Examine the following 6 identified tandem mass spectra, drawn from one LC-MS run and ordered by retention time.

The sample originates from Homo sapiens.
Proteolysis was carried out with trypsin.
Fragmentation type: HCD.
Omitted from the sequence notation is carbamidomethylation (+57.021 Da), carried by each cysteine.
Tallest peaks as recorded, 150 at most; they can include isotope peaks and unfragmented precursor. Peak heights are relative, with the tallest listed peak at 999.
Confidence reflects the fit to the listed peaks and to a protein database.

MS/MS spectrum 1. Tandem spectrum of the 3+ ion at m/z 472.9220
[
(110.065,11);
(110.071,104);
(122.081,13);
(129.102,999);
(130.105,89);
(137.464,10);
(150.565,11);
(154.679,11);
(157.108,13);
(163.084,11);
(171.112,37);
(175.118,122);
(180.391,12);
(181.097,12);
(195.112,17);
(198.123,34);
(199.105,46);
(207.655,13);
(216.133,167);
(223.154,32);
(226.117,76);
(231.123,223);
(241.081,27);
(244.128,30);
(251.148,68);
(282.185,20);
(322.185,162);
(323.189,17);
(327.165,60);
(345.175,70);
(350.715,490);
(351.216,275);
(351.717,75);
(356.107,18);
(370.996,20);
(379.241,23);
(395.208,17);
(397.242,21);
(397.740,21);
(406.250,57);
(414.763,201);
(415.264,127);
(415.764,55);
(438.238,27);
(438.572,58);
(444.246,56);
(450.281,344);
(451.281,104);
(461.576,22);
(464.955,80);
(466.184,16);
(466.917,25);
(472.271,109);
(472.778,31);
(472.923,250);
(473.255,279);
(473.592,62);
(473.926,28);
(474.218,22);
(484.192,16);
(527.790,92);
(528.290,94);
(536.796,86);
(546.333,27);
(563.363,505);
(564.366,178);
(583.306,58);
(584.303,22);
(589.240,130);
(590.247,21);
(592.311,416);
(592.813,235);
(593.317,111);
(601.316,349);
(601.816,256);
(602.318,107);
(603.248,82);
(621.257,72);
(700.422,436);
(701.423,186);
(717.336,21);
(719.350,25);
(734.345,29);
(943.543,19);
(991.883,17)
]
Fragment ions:
563.363  y4
350.715  y5^2+
700.422  y5
592.311  y9-H2O^2+
601.316  y9^2+
450.281  y3
473.255  p^3+ isotope
351.216  y5^2+ isotope
601.816  y9^2+ isotope
472.923  p^3+
592.813  y9-H2O^2+ isotope
414.763  y6^2+
701.423  y5 isotope
564.366  y4 isotope
216.133  b2
322.185  y2
589.240  b5
415.264  y6^2+ isotope
175.118  y1
593.317  y9-H2O^2+ 2nd isotope
602.318  y9^2+ 2nd isotope
110.071  H immonium
451.281  y3 isotope
528.290  y8-H2O^2+ isotope
527.790  y8-H2O^2+
536.796  y8^2+
351.717  y5^2+ 2nd isotope
345.175  b3
251.148  internal HL
473.592  p^3+ 2nd isotope
327.165  b3-H2O
406.250  y6-NH3^2+
415.764  y6^2+ 2nd isotope
199.105  b2-NH3
198.123  b2-H2O
223.154  internal HL-CO
244.128  internal DK
473.926  p^3+ 3rd isotope
546.333  y4-NH3
466.917  p-H2O^3+
379.241  internal KHL
717.336  b6
590.247  b5 isotope
282.185  y4^2+
943.543  y7
323.189  y2 isotope
157.108  y1-H2O
Leading candidate: SKEEDKHLKFR 99%
Modified residues: none | Bonds covered: 9 of 10

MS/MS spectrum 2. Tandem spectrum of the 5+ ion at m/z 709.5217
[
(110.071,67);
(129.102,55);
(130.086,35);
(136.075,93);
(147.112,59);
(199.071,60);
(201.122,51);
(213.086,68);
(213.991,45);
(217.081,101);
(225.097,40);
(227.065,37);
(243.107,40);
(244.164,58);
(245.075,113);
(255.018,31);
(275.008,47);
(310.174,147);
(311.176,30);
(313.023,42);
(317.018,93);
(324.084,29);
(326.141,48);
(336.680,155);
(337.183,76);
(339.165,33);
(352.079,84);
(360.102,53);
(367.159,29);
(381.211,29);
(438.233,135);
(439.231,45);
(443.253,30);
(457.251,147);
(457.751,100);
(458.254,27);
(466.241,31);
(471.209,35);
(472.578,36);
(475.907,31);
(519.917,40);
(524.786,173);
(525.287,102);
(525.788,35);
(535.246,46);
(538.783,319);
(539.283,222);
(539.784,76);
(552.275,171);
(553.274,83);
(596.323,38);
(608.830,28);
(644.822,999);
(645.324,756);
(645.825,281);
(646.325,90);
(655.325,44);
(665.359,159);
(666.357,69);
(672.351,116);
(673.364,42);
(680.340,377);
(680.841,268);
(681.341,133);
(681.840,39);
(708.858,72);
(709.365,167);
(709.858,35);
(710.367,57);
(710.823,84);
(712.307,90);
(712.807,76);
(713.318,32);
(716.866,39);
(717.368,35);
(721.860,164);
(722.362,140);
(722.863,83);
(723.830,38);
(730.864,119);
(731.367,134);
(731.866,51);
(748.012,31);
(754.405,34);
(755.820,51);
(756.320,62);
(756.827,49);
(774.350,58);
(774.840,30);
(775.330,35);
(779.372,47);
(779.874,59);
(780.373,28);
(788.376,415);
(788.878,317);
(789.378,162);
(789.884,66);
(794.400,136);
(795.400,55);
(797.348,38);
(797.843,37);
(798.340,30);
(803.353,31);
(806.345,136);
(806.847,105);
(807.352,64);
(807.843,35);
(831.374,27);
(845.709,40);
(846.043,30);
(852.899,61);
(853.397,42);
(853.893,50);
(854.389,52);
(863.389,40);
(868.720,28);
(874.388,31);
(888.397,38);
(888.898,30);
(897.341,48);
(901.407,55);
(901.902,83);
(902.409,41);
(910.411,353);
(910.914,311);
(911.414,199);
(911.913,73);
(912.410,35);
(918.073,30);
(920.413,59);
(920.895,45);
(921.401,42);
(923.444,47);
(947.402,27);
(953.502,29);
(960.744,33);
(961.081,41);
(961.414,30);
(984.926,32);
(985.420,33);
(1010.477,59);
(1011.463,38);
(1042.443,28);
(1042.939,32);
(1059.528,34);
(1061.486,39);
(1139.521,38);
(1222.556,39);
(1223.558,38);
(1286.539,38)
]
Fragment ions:
644.822  b10^2+
645.324  b10^2+ isotope
788.376  b13^2+
680.340  b11^2+
910.411  b15^2+
538.783  b8^2+
788.878  b13^2+ isotope
910.914  b15^2+ isotope
645.825  b10^2+ 2nd isotope
680.841  b11^2+ isotope
539.283  b8^2+ isotope
911.414  b15^2+ 2nd isotope
552.275  y5
721.860  b12-H2O^2+
789.378  b13^2+ 2nd isotope
665.359  y6
336.680  b5^2+
457.251  b7^2+
310.174  y2
722.362  b12-H2O^2+ isotope
806.345  y14^2+
794.400  y7
438.233  y4
731.367  b12^2+ isotope
681.341  b11^2+ 2nd isotope
730.864  b12^2+
672.351  b5
245.075  internal DE
806.847  y14^2+ isotope
525.287  internal RRPD
217.081  internal TD
457.751  b7^2+ isotope
136.075  Y immonium
646.325  b10^2+ 3rd isotope
712.307  y12^2+
722.863  b12-H2O^2+ 2nd isotope
901.902  b15-NH3^2+
553.274  y5 isotope
337.183  b5^2+ isotope
712.807  y12^2+ isotope
539.784  b8^2+ 2nd isotope
911.913  b15^2+ 3rd isotope
666.357  y6 isotope
213.086  internal PD
110.071  H immonium
789.884  b13^2+ 3rd isotope
807.352  y14^2+ 2nd isotope
756.320  y13^2+ isotope
852.899  b14^2+
199.071  internal TD-H2O
779.874  b13-H2O^2+ isotope
147.112  y1
1010.477  y9
774.350  y14-CH4SO^2+
901.407  b15-H2O^2+
795.400  y7 isotope
129.102  y1-H2O
360.102  internal DED
854.389  b14^2+ 3rd isotope
731.866  b12^2+ 2nd isotope
755.820  y13^2+
853.893  b14^2+ 2nd isotope
756.827  y13^2+ 2nd isotope
326.141  internal TSH
779.372  b13-H2O^2+
923.444  y8
535.246  y5-NH3
439.231  internal ITSH
655.325  b5-NH3
853.397  b14^2+ isotope
902.409  b15-NH3^2+ isotope
225.097  internal SH
243.107  internal NGA
681.840  b11^2+ 3rd isotope
1222.556  y11-CH4SO
1286.539  y11
1139.521  y10
1223.558  y11-CH4SO isotope
797.348  y14-H2O^2+
227.065  internal DE-H2O
797.843  y14-H2O^2+ isotope
130.086  y1-NH3
1059.528  b8-NH3
985.420  y17^2+ isotope
1042.939  y18^2+ isotope
984.926  y17^2+
874.388  b22^3+
798.340  y14-H2O^2+ 2nd isotope
311.176  y2 isotope
443.253  b3-NH3
381.211  y3
780.373  b13-H2O^2+ 2nd isotope
1042.443  y18^2+
458.254  b7^2+ 2nd isotope
Leading candidate: FRRPDIQYPDATDEDITSHM[+15.9949]ESEELNGAYK 99%
Modified residues: oxidation on M20 | Bonds covered: 23 of 29

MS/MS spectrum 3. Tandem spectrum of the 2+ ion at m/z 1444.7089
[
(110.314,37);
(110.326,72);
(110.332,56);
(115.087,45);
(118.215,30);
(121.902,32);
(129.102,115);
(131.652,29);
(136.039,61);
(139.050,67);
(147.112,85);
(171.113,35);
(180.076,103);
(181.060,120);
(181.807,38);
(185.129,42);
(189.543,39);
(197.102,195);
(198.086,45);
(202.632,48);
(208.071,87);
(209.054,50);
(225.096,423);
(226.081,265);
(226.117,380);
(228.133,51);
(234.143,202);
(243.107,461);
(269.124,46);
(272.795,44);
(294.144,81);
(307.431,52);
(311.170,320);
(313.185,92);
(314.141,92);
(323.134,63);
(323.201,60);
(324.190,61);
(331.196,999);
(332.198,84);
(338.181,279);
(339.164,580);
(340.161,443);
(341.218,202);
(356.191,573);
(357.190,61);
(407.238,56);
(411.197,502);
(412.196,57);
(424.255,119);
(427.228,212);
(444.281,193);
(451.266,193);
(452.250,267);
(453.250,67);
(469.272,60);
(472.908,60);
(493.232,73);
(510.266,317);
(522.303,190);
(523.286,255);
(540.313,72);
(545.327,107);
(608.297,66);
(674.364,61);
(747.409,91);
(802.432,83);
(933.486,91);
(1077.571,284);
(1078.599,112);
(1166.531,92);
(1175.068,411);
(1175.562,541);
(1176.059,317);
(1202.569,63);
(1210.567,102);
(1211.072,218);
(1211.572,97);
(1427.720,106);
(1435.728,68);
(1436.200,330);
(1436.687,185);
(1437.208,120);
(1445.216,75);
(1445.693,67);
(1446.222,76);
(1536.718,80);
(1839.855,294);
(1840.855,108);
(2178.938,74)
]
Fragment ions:
331.196  y3
339.164  b3-NH3
356.191  b3
1175.562  y21^2+ isotope
411.197  internal APQN
243.107  b2
340.161  internal PQN
225.096  b2-H2O
1175.068  y21^2+
226.117  internal PQ
1436.200  p-NH3^2+
1176.059  y21^2+ 2nd isotope
510.266  internal PQNAV
1839.855  y16
1077.571  y9
338.181  b3-H2O
452.250  b4-NH3
226.081  b2-NH3
523.286  b5-NH3
1211.072  y22^2+ isotope
234.143  y2
341.218  internal NLL
444.281  y4
451.266  b4-H2O
522.303  b5-H2O
129.102  y1-H2O
1840.855  y16 isotope
545.327  y5
1210.567  y22^2+
1211.572  y22^2+ 2nd isotope
313.185  y3-H2O
1166.531  y21-NH3^2+
747.409  b7-H2O
933.486  b9-NH3
147.112  y1
332.198  y3 isotope
802.432  y7
1536.718  y13
540.313  b5
1435.728  p-H2O^2+
453.250  b4-NH3 isotope
674.364  y6
469.272  b4
228.133  internal NL
185.129  internal LA
171.113  internal AV
Leading candidate: QNLLAPQNAVSSEETNDFKQETLPSK 90%
Modified residues: none | Bonds covered: 14 of 25

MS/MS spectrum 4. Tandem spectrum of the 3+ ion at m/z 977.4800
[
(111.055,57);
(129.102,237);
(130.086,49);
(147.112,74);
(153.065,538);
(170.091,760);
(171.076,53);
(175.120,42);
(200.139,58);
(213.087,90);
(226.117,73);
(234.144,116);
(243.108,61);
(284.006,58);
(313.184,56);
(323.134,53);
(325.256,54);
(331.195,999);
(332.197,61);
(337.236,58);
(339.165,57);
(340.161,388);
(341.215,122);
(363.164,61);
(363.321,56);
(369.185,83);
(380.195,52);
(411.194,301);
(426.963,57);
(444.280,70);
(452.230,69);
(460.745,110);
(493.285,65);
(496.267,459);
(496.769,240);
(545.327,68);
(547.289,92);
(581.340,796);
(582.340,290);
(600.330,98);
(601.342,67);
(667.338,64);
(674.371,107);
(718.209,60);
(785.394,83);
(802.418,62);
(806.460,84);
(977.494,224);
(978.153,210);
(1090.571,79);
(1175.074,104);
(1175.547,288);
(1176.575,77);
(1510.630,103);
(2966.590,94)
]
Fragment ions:
331.195  y3
340.161  internal PQN
411.194  internal APQN
129.102  y1-H2O
341.215  internal NLL
234.144  y2
674.371  y6
785.394  y7-NH3
147.112  y1
444.280  y4
545.327  y5
332.197  y3 isotope
313.184  y3-H2O
171.076  b1
380.195  b3-H2O
130.086  y1-NH3
Leading candidate: [+42.0106]-QNLLAPQNAVSSEETNDFKQETLPSK 90%
Modified residues: acetylation on the N-terminus | Bonds covered: 7 of 25

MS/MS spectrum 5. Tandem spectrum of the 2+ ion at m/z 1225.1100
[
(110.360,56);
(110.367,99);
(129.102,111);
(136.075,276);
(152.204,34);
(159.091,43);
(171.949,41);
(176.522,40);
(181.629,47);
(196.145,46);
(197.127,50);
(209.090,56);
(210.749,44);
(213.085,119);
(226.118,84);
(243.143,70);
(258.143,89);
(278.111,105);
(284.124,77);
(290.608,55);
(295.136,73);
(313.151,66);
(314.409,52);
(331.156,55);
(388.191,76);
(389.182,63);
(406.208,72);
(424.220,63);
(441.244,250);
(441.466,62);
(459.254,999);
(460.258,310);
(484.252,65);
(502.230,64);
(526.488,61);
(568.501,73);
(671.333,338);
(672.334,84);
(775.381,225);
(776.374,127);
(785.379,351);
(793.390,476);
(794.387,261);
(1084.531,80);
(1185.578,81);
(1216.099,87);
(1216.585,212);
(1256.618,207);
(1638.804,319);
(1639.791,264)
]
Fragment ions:
459.254  y4
793.390  b6-NH3
785.379  y7
671.333  y6
1638.804  y15
460.258  y4 isotope
136.075  Y immonium
794.387  b6-NH3 isotope
441.244  y4-H2O
1256.618  y11
213.085  internal PD
129.102  y1-H2O
278.111  internal YN
258.143  y2-NH3
1216.099  p-NH3^2+
672.334  y6 isotope
1185.578  y10
1084.531  y9
284.124  internal PDA
388.191  b3-NH3
406.208  internal YNK
243.143  internal NK
313.151  internal PSQ
502.230  b4-NH3
159.091  W immonium
Leading candidate: QLYNKYPDAVATWLNPDPSQK with an M+1 precursor 90%
Modified residues: none | Bonds covered: 7 of 20

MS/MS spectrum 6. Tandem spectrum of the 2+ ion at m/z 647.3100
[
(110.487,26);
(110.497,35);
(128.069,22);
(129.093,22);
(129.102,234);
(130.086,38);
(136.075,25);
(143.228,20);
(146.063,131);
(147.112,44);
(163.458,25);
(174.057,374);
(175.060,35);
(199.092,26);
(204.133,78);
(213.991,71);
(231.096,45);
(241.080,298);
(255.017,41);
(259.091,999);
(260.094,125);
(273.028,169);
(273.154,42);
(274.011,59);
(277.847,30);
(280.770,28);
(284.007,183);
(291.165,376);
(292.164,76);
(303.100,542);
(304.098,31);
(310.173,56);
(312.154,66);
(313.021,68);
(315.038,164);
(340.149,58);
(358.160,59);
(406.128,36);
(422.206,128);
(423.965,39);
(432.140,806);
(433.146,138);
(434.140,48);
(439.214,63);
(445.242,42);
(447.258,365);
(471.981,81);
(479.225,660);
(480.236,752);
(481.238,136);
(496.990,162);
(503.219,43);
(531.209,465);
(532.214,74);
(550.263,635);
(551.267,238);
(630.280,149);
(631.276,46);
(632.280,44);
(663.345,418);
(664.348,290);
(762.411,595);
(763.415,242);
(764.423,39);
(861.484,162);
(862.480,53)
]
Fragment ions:
479.225  y5
550.263  y6
762.411  y8
663.345  y7
291.165  y3
664.348  y7 isotope
763.415  y8 isotope
551.267  y6 isotope
129.102  y1-H2O
861.484  y9
422.206  y4
204.133  y2
358.160  internal EEV
340.149  internal EEV-H2O
862.480  y9 isotope
147.112  y1
273.154  y3-H2O
764.423  y8 2nd isotope
130.086  y1-NH3
304.098  b2
Leading candidate: [+43.0058]-MEEVVIAGMSGK 99%
Modified residues: carbamylation on the N-terminus | Bonds covered: 10 of 11